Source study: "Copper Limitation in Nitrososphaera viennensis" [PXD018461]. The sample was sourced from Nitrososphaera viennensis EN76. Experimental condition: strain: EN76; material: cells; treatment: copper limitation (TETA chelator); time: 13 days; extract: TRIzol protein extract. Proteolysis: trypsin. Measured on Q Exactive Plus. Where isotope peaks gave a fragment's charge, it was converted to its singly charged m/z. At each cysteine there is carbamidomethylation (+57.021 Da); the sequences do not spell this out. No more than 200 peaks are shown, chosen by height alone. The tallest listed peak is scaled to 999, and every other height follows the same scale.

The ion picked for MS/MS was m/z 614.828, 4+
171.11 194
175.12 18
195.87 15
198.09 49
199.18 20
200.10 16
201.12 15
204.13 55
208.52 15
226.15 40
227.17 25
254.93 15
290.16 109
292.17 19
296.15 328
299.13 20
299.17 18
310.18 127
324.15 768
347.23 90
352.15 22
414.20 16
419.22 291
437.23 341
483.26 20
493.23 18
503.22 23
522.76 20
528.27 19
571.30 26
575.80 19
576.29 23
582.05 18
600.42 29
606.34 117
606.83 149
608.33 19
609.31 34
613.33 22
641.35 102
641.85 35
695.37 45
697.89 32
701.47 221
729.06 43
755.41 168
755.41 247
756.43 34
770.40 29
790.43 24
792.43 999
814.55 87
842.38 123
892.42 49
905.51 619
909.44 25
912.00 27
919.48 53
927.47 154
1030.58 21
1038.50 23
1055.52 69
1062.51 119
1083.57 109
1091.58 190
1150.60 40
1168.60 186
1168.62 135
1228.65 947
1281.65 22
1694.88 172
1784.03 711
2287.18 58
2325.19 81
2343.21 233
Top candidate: IGTGGTFKDGQIILQGDHRDTVK, high
Matched intensity: 31%
Fragment assignments:
1228.65  p²⁺
755.41  y6
2343.21  y22
171.11  b2
1168.60  y10
1694.88  y15
927.47  y8
1062.51  b11
641.35  y11²⁺
347.23  y3
2325.19  y22-H2O
1055.52  y9
729.06  y20³⁺
1150.60  y10-H2O
641.85  y11²⁺ iso1
697.89  y12²⁺
912.00  y16²⁺
909.44  y8-H2O
790.43  y14²⁺
1038.50  y9-NH3
576.29  y10-NH3²⁺
522.76  b11-H2O²⁺
608.33  y16³⁺
528.27  y9²⁺
575.80  y10-H2O²⁺
414.20  int. DGQI